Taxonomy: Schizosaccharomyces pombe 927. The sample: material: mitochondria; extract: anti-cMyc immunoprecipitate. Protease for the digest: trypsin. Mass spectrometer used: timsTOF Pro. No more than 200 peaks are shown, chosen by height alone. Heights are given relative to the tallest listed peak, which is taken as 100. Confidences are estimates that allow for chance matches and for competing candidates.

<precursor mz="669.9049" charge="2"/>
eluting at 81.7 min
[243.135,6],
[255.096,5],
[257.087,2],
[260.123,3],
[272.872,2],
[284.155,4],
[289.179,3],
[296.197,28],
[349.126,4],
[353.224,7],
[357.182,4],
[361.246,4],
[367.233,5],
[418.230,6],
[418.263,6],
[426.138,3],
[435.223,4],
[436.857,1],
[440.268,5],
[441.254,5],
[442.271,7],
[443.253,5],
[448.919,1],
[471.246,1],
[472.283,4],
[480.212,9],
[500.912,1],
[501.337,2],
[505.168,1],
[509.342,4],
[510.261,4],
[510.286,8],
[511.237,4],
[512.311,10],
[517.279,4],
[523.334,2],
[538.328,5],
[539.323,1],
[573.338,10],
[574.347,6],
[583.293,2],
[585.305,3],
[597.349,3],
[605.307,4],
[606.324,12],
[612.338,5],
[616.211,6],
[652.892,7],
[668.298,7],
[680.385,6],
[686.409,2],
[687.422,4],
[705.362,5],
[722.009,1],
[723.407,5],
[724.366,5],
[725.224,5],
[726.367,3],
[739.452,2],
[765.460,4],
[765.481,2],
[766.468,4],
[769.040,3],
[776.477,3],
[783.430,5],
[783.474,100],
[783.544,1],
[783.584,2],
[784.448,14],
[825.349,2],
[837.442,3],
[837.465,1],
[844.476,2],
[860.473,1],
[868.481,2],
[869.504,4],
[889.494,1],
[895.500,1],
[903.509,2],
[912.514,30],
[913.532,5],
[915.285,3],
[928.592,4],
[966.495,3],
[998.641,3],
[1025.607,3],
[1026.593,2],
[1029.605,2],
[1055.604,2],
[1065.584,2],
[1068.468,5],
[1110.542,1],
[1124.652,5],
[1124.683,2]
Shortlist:
  LTVLEPITSLPR, almost certain, 99%
Formula: C61H107N15O18; Calculated mass: 1337.7919 Da; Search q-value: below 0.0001; Taxon: Schizosaccharomyces pombe; Observed mass: 1337.795 Da; Order taken from the database: L1-T2, S9-R12
Peak labels: {"472.283": "y4", "573.338": "y5", "686.409": "y6", "783.474": "y7", "912.514": "y8", "1025.607": "y9", "1124.652": "y10", "766.468": "b7", "765.460": "y7-H2O", "895.500": "y8-NH3", "296.197": "b3-H2O", "538.328": "b5-H2O", "443.253": "TVLE internal", "574.347": "y5 M+1"}